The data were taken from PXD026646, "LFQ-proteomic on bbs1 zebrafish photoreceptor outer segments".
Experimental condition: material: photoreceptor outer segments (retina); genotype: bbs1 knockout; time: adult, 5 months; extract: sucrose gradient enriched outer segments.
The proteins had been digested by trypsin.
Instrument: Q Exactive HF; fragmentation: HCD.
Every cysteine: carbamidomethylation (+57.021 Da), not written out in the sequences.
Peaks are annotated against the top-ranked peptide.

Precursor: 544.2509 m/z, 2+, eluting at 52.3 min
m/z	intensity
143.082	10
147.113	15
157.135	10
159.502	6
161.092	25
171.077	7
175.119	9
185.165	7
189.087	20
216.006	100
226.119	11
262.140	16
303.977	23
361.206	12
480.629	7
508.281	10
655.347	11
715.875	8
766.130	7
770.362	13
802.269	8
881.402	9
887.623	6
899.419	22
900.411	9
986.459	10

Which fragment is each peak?
147.113 [y1], 262.140 [y2], 361.206 [y3], 508.281 [y4], 655.347 [y5], 899.419 [y7], 986.459 [y8], 189.087 [b2], 881.402 [y7-H2O], 171.077 [b2-H2O], 161.092 [a2]

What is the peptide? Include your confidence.
1) TSEDFFVDK	firm

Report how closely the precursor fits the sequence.
With a calculated m/z of 544.2508, the error comes to +0.3 ppm.

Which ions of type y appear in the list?
y1, y2, y3, y4, y5, y7 and y8.

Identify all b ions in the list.
b2.